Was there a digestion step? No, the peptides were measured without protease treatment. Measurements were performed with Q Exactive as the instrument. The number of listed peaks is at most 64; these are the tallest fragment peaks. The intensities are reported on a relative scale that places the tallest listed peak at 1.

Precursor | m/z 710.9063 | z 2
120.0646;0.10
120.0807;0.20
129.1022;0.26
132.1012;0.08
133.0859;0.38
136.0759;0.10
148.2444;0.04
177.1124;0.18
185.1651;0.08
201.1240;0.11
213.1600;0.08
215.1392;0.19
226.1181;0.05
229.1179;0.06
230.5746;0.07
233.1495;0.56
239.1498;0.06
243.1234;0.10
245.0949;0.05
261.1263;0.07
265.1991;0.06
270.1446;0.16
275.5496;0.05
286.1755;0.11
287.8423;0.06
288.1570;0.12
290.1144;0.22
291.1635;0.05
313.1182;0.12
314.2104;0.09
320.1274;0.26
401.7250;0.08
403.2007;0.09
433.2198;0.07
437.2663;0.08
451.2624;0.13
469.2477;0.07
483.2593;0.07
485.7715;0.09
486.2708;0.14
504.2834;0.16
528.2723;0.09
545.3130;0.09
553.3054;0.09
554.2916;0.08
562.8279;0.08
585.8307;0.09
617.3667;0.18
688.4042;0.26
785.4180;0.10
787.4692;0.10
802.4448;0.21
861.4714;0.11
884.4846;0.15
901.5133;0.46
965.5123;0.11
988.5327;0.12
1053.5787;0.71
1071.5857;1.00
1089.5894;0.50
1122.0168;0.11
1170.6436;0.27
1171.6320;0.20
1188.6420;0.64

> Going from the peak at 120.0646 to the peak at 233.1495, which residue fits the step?
With a residue mass of 113.0841, leucine or isoleucine (L/I) matches the gap of 113.0849.

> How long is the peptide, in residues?
The peptide is 13 residues long.

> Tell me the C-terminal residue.
Threonine (T).

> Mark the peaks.
y1+ at 120.0646, immonium F at 120.0807, internal VL-CO at 185.1651, a2+ at 201.1240, internal VL at 213.1600, y2-H2O+ at 215.1392, b2+ at 229.1179, y2+ at 233.1495, internal VST-H2O at 270.1446, internal VST at 288.1570, y3-H2O+ at 314.2104, b7++ at 401.7250, b8++ at 451.2624, b9-H2O++ at 485.7715, b4-H2O+ at 486.2708, b4+ at 504.2834, b11-H2O++ at 585.8307, b5+ at 617.3667, b6+ at 688.4042, b7-NH3+ at 785.4180, b7+ at 802.4448, b8-NH3+ at 884.4846, b8+ at 901.5133, b9+ at 988.5327, b10-H2O+ at 1071.5857, b10+ at 1089.5894, b11-H2O+ at 1170.6436, b11-NH3+ at 1171.6320, b11+ at 1188.6420

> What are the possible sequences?
LDKFLANVSTVLT
Probability correct: 99%
Lower-ranked matches: none close